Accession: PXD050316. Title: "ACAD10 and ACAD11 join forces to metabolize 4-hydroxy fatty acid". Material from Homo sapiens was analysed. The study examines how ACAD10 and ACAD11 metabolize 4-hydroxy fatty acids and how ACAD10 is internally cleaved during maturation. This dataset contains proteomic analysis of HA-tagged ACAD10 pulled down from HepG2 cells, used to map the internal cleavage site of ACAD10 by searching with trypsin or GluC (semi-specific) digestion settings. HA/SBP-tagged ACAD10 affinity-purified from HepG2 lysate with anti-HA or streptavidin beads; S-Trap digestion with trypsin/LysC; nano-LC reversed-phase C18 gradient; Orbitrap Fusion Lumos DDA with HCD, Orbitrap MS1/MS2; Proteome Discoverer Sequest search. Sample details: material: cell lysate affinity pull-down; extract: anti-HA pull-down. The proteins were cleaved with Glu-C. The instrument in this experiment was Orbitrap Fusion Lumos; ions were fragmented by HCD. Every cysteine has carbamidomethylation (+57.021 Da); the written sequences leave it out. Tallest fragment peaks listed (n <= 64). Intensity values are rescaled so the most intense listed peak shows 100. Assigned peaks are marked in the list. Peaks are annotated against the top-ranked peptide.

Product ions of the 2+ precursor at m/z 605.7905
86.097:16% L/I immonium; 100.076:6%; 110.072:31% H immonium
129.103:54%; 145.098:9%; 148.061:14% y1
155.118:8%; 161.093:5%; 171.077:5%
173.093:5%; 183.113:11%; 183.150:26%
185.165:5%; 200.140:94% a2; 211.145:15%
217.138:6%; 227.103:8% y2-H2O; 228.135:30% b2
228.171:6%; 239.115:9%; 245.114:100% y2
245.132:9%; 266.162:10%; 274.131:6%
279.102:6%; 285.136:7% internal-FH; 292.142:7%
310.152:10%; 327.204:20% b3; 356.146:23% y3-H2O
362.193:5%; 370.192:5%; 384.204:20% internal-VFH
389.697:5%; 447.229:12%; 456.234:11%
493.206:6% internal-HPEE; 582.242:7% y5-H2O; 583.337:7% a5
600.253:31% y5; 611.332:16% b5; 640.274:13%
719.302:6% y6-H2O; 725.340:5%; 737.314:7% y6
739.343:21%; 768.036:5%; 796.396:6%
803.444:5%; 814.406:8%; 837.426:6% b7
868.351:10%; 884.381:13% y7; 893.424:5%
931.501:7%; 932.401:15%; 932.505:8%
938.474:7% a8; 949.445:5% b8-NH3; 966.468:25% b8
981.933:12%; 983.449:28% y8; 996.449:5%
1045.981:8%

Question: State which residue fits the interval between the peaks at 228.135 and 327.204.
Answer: The match is valine (V): gap 99.069, residue mass 99.068.

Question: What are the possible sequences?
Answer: {"NLVFHPEEPE": "99%"}

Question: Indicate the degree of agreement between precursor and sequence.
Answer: The m/z should be 605.7906 in theory, so the error is -0.1 ppm.

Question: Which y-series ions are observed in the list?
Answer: y1, y2, y5, y6, y7 and y8.